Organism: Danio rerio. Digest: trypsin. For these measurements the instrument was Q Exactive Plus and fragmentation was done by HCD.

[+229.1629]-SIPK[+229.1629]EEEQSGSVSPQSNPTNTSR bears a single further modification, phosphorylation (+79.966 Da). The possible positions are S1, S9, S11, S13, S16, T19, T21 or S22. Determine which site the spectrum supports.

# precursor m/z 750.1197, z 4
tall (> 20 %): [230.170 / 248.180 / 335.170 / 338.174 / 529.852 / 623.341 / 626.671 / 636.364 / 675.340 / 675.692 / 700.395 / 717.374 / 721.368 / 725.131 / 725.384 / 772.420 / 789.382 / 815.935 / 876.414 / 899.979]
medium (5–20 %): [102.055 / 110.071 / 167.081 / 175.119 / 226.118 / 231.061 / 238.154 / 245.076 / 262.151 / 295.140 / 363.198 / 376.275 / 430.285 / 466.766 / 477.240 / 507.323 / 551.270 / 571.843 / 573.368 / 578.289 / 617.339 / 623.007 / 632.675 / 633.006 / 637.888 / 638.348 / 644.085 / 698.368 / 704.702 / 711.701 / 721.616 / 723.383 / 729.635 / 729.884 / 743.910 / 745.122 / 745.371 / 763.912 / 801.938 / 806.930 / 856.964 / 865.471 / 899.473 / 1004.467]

The ion evidence from b11²⁺ at 815.935 and b12²⁺ at 865.471 matches a modified S13 and not a modification on S11. Ion evidence (y10²⁺ at 551.270, y8 at 876.414 and y9 at 1004.467) fits S13, not S16. What is seen for b9²⁺ at 743.910, b10²⁺ at 772.420 and b11²⁺ at 815.935 fits S13 and does not fit S9. The site is S13: [+229.1629]-SIPK[+229.1629]EEEQSGSVS[+79.9663]PQSNPTNTSR.

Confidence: probable, 95%
What each peak is: 102.06 immonium E; 175.12 y1; 226.12 internal PQ; 230.17 cleaved tag; 262.15 y2; 338.17 y6²⁺; 363.20 y3; 430.29 b2; 477.24 y4; 507.32 b5²⁺; 551.27 y10²⁺; 571.84 b6²⁺; 578.29 y5; 636.36 b7²⁺; 675.34 y6; 700.40 b8²⁺; 743.91 b9²⁺; 763.91 b10-NH3²⁺; 772.42 b10²⁺; 789.38 y7; 806.93 b11-H2O²⁺; 815.94 b11²⁺; 856.96 b12-NH3²⁺; 865.47 b12²⁺; 876.41 y8; 899.98 b13-H3PO4²⁺; 1004.47 y9